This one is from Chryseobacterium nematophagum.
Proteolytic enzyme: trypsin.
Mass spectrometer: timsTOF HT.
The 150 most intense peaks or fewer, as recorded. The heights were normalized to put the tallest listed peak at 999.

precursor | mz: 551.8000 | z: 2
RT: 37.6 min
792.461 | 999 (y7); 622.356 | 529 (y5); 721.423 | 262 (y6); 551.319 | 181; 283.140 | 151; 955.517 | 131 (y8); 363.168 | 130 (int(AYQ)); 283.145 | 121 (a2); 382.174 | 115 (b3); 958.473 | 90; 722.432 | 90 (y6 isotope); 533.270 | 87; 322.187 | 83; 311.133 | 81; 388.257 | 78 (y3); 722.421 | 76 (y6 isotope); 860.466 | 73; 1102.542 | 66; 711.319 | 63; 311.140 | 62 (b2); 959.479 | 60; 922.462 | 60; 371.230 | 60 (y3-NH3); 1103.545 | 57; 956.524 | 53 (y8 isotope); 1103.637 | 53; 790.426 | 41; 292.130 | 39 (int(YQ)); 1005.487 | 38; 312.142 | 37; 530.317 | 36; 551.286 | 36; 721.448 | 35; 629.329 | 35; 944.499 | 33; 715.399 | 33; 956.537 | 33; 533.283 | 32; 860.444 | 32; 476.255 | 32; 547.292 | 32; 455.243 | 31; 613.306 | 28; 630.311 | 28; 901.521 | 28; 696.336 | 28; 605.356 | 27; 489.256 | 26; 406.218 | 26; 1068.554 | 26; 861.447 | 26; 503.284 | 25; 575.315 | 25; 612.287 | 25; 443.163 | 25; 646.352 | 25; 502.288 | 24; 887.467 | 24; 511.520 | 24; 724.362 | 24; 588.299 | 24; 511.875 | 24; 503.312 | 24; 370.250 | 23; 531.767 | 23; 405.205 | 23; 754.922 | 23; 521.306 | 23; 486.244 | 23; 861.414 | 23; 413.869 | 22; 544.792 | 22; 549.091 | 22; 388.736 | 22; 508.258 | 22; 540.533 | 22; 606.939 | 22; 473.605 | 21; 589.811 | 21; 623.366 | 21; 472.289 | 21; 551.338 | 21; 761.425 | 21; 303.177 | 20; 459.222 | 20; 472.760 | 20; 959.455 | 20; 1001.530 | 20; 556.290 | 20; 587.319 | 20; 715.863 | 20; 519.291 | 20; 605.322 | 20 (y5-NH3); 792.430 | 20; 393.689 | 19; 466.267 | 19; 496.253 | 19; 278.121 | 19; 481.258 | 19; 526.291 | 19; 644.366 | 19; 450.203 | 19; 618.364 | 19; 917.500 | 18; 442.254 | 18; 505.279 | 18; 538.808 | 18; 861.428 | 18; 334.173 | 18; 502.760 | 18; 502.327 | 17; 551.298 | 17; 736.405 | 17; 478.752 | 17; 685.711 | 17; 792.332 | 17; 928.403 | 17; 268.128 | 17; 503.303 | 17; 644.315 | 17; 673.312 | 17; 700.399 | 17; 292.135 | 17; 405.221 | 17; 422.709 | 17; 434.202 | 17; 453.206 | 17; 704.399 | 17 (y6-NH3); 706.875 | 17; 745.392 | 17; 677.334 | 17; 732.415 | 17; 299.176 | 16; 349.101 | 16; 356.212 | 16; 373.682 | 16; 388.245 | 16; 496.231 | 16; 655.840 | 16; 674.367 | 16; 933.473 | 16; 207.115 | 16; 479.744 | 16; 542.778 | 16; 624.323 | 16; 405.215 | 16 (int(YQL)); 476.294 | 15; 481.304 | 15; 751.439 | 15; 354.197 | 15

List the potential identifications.
FYAVAYQLK [0.98]

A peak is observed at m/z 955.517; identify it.
What appears at m/z 955.517 is y8, namely the last 8 residues (YAVAYQLK), charge 1+.

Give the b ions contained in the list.
b2 and b3.

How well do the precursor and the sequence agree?
The calculated m/z comes out at 551.8002, for an error of -0.4 ppm.

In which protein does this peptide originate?
SufE family protein (D1632_02360, A0A3M7LFK7), residues 130 to 138 (shared; other genes: 1).